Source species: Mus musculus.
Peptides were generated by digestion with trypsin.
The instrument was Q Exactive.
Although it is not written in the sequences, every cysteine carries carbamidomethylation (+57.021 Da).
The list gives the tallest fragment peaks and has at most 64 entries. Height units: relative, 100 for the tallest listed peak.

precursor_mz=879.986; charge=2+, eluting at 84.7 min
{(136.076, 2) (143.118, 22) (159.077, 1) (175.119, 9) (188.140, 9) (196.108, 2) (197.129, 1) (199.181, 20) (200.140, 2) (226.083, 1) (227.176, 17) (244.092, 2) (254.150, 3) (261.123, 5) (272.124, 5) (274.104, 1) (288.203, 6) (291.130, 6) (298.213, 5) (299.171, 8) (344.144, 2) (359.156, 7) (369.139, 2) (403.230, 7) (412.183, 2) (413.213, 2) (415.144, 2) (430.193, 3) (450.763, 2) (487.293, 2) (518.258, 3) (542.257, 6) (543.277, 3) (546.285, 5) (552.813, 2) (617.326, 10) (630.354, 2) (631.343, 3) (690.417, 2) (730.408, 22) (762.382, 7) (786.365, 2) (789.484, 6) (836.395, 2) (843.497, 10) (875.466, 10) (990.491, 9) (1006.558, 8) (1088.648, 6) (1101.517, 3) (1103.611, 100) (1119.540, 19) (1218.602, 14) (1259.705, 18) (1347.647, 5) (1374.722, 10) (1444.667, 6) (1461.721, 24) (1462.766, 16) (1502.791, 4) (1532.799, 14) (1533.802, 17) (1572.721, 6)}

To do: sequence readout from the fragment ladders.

Precursor: m/z 879.986; charge: 2+; neutral mass: 1757.957 Da.

y series, read from the C-terminus, starting from water plus a proton (19.018):
y1 175.119: +156.101 = R
y2 288.203: +113.084 = L/I
y4 546.285: +258.082 = possibly E + E
y5 617.326: +71.041 = A
y6 730.408: +113.082 = L/I
y7 843.497: +113.089 = L/I
y8 1006.558: +163.061 = Y
y9 1103.611: +97.053 = P
y 1259.705: +156.094 = tentatively R, or G + V, order unknown
y 1374.722: +115.017 = D
y 1532.799: +158.077 = tentatively A + S, or G + T, order unknown
From the last y ion to the intact peptide (MH+): 226.17 = possibly L/I + L/I

b ions: N-terminus first, starting mass one proton (1.007):
b2 227.176: +226.169 = possibly L/I + L/I
b3 298.213: +71.037 = A

Across the two ladders, b 298.213 to the complement of y 1374.722: 87.04 = S

From these steps alone: <226.169>ASD<156.094>PYLLA<258.082>LR. Each L may be isoleucine.

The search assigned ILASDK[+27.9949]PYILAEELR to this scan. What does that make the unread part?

- IL: calculated 226.168, observed 226.169
- K[+27.9949]: calculated 156.090, observed 156.094
- EE: calculated 258.085, observed 258.082
Peptide mass: 1757.956 Da (calculated).

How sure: high, 90%
Peaks accounted for:
y(1): 175.119
y(2): 288.203
y(4): 546.285
y(5): 617.326
y(6): 730.408
y(7): 843.497
y(8): 1006.558
y(9): 1103.611
y(10): 1259.705
y(10)^2: 630.354
y(11): 1374.722
y(13): 1532.799
b(2): 227.176
b(3): 298.213
a(2): 199.181
internal AS: 159.077
internal K[+27.9949]P: 254.150
internal PY: 261.123
internal DK[+27.9949]: 272.124
internal ASD: 274.104
internal SDK[+27.9949]: 359.156
internal ASDK[+27.9949]: 430.193
internal PYIL: 487.293
Y immonium: 136.076
y(13) 13C: 1533.802